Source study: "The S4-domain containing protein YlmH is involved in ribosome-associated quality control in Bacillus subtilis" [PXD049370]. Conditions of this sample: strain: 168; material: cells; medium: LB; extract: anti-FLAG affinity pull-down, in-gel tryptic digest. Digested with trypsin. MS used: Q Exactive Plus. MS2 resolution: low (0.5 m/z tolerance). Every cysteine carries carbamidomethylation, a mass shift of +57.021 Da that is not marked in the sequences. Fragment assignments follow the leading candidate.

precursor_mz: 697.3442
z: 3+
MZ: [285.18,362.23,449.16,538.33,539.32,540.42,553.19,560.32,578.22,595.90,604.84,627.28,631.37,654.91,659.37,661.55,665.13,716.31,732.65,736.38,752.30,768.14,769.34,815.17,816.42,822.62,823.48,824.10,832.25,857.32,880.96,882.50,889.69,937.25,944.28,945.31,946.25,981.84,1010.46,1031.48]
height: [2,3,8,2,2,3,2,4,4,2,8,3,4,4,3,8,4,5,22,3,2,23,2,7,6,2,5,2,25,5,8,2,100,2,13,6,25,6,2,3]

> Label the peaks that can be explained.
540.42 -> y_10++ | 604.84 -> y_11++ +E | 661.55 -> y_12++ +L | 732.65 -> y_14++ +AA | 768.14 -> y_15++ +A | 832.25 -> y_16++ +Q | 889.69 -> y_17++ +D | 946.25 -> y_18++ +I | 627.28 -> b_7 | 882.50 -> b_10 +AAL

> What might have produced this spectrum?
{"AGAIDQAAALENGKEQTGAM[Oxidation]K": "99%"}

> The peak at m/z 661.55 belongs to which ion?
m/z 661.55 represents y_12++, namely the last 12 residues (LENGKEQTGAMK), charge 2+.

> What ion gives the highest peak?
The peak at m/z 889.69 belongs to y_17++, i.e. the last 17 residues (DQAAALENGKEQTGAMK), charge 2+.

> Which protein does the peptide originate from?
Cell wall-associated protease (wprA, P54423), residues 32 to 52.

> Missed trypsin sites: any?
It contains 1, located after K14.